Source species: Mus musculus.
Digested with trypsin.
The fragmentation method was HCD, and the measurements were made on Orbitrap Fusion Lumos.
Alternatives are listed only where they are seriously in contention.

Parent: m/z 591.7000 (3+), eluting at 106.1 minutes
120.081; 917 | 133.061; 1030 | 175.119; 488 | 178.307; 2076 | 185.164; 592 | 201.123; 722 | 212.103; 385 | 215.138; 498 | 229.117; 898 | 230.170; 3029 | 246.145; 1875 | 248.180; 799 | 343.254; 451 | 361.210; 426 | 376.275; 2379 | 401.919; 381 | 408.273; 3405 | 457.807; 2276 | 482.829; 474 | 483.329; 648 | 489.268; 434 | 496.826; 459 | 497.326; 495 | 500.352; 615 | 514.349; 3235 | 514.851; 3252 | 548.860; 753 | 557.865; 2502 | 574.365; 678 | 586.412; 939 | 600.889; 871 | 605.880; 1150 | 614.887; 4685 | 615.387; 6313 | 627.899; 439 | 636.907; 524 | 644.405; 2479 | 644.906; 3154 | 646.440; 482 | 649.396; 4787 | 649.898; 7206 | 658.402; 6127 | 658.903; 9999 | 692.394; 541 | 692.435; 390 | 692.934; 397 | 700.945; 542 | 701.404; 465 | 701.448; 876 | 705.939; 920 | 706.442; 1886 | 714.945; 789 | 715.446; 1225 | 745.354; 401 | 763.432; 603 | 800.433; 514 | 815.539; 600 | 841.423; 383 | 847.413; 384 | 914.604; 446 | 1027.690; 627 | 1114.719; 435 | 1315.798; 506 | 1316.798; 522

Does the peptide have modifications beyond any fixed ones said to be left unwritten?
Yes (a TMT 6/10/11-plex tag on the N-terminus and a TMT 6/10/11-plex tag on K1).

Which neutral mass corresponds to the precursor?
A neutral mass of 1772.078 Da follows from (m/z − 1.00728) × 3.

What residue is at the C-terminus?
N, that is, asparagine.

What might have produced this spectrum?
[TMT6plex]-K[TMT6plex]LDVLSNSLVIN, very high

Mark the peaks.
  133.061 y(1)
  246.145 y(2)
  815.539 b(3)
  408.273 b(3)++
  914.604 b(4)
  457.807 b(4)++
  1027.690 b(5)
  514.349 b(5)++
  1114.719 b(6)
  557.865 b(6)++
  614.887 b(7)++
  1315.798 b(8)
  658.402 b(8)++
  714.945 b(9)++
  229.117 y(2)-NH3
  548.860 b(6)-H2O++
  605.880 b(7)-H2O++
  649.396 b(8)-H2O++
  705.939 b(9)-H2O++
  201.123 int. LS
  230.170 cleaved tag
  514.851 b(5)++ isotope
  615.387 b(7)++ isotope
  649.898 b(8)-H2O++ isotope
  715.446 b(9)++ isotope
  1316.798 b(8) isotope

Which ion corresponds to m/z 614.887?
What appears at m/z 614.887 is b(7)++, namely the first 7 residues (KLDVLSN), charge 2+.